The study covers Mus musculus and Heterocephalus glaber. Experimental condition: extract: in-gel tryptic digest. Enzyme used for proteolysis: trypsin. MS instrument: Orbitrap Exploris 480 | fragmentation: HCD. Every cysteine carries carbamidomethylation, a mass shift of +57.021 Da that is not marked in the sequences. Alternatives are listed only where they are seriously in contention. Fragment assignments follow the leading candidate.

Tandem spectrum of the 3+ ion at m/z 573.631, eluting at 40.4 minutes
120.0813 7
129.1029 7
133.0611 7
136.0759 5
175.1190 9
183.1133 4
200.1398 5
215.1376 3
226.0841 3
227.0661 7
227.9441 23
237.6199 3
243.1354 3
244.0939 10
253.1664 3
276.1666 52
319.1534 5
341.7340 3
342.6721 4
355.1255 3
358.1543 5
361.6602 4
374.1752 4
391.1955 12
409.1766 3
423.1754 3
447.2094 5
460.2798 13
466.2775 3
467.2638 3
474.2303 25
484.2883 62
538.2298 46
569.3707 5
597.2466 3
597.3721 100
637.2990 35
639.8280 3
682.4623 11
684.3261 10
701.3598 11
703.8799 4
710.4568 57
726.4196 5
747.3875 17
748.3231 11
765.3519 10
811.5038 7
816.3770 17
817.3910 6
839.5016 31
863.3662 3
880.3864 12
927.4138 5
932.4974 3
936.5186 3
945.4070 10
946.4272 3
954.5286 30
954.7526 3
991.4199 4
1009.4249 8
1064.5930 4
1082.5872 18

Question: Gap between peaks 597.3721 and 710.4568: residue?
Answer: The gap amounts to 113.0847; the matching residue is leucine or isoleucine (L/I) at residue mass 113.0841.

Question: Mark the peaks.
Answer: 175.12 (y1), 276.17 (y2), 391.20 (y3), 538.23 (y4), 637.30 (y5), 319.15 (y5^2+), 765.35 (y6), 880.39 (y7), 1009.42 (y8), 484.29 (b4), 597.37 (b5), 710.46 (b6), 839.50 (b7), 954.53 (b8), 1082.59 (b9), 474.23 (y4-CH4SO), 701.36 (y6-CH4SO), 748.32 (y6-NH3), 374.18 (y6-H2O^2+), 863.37 (y7-NH3), 991.42 (y8-H2O), 253.17 (b2-NH3), 466.28 (b4-H2O), 467.26 (b4-NH3), 936.52 (b8-H2O), 682.46 (a6), 811.50 (a7), 215.14 (internal LE-CO), 243.14 (internal LE), 244.09 (internal N(deam)Q)

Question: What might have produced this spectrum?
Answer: IRVDILEN(deam)QVM(ox)DTR
Confidence: secure, 99%

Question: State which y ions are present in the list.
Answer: y1, y2, y3, y4, y5, y6, y7 and y8.

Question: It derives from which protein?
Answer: Glutathione S-transferase (LOC101705794, A0AAX6PK27, Heterocephalus glaber), residues 97 to 110.

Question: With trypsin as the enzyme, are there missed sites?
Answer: 1, after R2.

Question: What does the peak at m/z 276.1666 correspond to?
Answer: m/z 276.1666 corresponds to y2, i.e. the last 2 residues (TR), charge 1+.